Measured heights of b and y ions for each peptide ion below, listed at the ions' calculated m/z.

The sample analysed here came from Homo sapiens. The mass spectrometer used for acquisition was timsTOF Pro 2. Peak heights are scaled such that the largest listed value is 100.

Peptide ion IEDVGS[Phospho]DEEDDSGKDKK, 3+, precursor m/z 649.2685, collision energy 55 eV
243.134 78 b2
275.208 100 y2
288.179 19 y5++
331.695 13 y6++
358.161 95 b3
390.235 74 y3
446.722 12 y8++
457.229 9 b4
511.243 16 y9++
514.251 10 b5
518.330 25 y4
575.351 56 y5
575.765 24 y10++
633.278 18 y11++
662.383 67 y6
681.249 8 b6
716.777 12 y12++
745.288 14 y13++
777.410 24 y7
778.785 15 b14++
794.822 21 y14++
796.276 16 b7
852.336 15 y15++
892.437 83 y8
900.346 11 b16++
916.857 17 y16++
925.319 4 b8
1021.480 27 y9
1054.361 11 b9
1150.522 40 y10
1265.549 12 y11
1432.547 6 y12
1489.569 11 y13
1588.637 4 y14

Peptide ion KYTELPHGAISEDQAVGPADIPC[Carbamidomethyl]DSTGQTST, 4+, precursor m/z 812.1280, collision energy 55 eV
207.098 43 y2
292.166 38 b2
308.145 51 y3
463.740 31 b8++
499.259 61 b9++
522.256 100 b4
555.801 18 b10++
594.273 76 y6
635.340 17 b5
663.838 62 b12++
681.305 7 y7
721.352 60 b13++
732.393 35 b6
785.381 30 b14++
820.899 79 b15++
869.452 26 b7
870.434 65 b16++
898.944 57 b17++
997.510 17 b9
1040.503 54 b20++
1053.415 23 y10
1097.045 49 b21++
1110.594 22 b10
1197.626 33 b11
1326.669 23 b12
1640.792 39 b15
1739.860 50 b16

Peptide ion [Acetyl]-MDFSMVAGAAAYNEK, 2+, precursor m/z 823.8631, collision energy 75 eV
174.058 76 b1
276.155 29 y2
289.085 54 b2
390.198 75 y3
436.154 49 b3
523.186 77 b4
553.262 100 y4
624.299 39 y5
654.226 37 b5
695.336 46 y6
753.295 7 b6
766.373 7 y7
823.394 36 y8
824.332 29 b7
894.432 9 y9
993.500 62 y10
1124.541 20 y11
1211.573 18 y12

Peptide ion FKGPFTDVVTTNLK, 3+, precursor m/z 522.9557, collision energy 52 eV
260.197 80 y2
276.171 100 b2
333.192 76 b3
374.240 72 y3
397.198 76 b7++
430.245 48 b4
475.287 85 y4
576.335 68 y5
675.404 82 y6
774.472 50 y7
793.388 92 b7
889.499 39 y8
892.456 61 b8

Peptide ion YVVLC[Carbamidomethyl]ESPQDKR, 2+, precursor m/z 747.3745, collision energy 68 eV
263.139 32 b2
303.214 100 y2
362.207 28 b3
546.299 29 y4
635.322 28 b5
643.352 42 y5
730.384 49 y6
859.427 41 y7
1019.457 34 y8
1132.542 42 y9
1231.610 8 y10